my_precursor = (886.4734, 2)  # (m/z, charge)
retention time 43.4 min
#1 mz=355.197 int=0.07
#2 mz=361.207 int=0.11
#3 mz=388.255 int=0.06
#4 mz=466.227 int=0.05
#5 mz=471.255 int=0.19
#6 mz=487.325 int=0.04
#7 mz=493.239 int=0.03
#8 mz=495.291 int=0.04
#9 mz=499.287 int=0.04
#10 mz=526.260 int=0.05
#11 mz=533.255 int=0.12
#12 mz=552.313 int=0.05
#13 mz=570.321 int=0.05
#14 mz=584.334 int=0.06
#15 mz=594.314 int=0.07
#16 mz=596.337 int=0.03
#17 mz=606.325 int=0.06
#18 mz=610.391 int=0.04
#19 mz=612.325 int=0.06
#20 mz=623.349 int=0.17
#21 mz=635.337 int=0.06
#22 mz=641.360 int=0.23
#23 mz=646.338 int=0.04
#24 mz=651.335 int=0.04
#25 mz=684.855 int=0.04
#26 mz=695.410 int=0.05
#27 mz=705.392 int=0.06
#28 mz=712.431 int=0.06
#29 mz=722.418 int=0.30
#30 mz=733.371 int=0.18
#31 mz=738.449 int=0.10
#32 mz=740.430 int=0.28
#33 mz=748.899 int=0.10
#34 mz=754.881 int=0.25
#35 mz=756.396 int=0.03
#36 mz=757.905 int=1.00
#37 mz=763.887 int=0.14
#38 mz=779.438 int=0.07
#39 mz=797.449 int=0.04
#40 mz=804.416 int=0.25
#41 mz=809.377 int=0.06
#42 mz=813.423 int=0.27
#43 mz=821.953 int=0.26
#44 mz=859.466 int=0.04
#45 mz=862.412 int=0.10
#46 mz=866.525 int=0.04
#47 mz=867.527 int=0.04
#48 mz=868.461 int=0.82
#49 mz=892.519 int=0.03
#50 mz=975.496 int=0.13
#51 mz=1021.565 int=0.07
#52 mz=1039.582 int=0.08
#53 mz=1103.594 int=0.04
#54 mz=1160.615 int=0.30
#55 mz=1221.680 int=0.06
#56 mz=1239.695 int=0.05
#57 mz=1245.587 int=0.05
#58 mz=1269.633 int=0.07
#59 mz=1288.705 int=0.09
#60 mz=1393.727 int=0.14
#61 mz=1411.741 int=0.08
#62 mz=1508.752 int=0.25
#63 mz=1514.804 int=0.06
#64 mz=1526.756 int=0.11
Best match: EKPQ(deam)KGKIESIGDDVK - high, 98%
Mods: deamidation on Q4 | Chemical formula: C76H130N20O28 | Monoisotopic mass: 1770.9363 Da | Cleavages seen: 14 of 15 | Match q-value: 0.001 | Residues the ladder does not order: G12-D13
Peak labels:
b3	355.197
y3	361.207
b4-H2O	466.227
y5	533.255
y6	646.338
y7	733.371
y14-H2O^2	748.899
b14-H2O^2	754.881
y14^2	757.905
b14^2	763.887
b7-H2O	779.438
b7	797.449
b15-H2O^2	804.416
b15^2	813.423
y15^2	821.953
y8	862.412
b8-H2O	892.519
y9	975.496
b9-H2O	1021.565
b9	1039.582
y10	1103.594
y11	1160.615
b11-H2O	1221.680
b11	1239.695
y12	1288.705
b13-H2O	1393.727
b13	1411.741
b14-H2O	1508.752
y14	1514.804
b14	1526.756

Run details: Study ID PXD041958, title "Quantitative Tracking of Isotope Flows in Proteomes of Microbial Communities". Sample conditions: organism: acid mine drainage microbial community; material: biofilm; time: time point 0; setting: laboratory bioreactor, 40 °C, aerobic. enzyme=trypsin. How were the spectra acquired? On LTQ Orbitrap Velos, using CID.